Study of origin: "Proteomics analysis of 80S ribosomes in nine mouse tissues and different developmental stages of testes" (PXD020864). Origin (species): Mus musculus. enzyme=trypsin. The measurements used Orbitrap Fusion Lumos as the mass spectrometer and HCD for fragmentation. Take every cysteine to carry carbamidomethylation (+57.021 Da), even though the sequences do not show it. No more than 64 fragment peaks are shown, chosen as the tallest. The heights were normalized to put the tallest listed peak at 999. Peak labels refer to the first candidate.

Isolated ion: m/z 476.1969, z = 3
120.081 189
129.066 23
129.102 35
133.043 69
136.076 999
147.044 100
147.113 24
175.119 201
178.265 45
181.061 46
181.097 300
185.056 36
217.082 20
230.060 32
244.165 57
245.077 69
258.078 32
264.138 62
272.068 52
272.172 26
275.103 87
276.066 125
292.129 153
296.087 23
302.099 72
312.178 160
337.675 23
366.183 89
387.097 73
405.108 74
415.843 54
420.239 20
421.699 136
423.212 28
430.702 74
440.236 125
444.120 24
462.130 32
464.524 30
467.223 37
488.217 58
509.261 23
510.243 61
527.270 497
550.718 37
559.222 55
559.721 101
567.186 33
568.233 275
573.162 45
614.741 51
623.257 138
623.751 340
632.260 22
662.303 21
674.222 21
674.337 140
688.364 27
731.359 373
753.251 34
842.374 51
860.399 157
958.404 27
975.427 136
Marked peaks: immonium Y at 136.076; y4 at 527.270; y6 at 731.359; y10-NH3 2+ at 623.751; y9 2+ at 568.233; y1 at 175.119; immonium F at 120.081; y2 at 312.178; y7 at 860.399; b2 at 292.129; y5 at 674.337; y10-H2O 2+ at 623.257; y8 at 975.427; y7-H2O 2+ at 421.699; int. CD at 276.066; y3 at 440.236; y9-NH3 2+ at 559.721; y6 2+ at 366.183; b2-NH3 at 275.103; y7 2+ at 430.702; int. CDE at 405.108; int. CDE-H2O at 387.097; int. DEG at 302.099; immonium C(cam) at 133.043; int. DE at 245.077; y4 2+ at 264.138; y4-NH3 at 510.243; y8 2+ at 488.217; y9-H2O 2+ at 559.222; b6 at 753.251; b4 at 567.186; int. CDEG at 462.130; y3-NH3 at 423.212; y8-NH3 at 958.404; y5 2+ at 337.675; y4-H2O at 509.261; y10 2+ at 632.260; int. DE-CO at 217.082
ID: YQCDEGFSQHR
Reliability: 99%
Modified residues: only the fixed ones; Elemental formula: C59H83N19O21S; Calculated mass: 1425.5732 Da; Precursor mass error: -3.0 ppm; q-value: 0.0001; Measured neutral mass: 1425.569 Da; Stretches of unproven order: none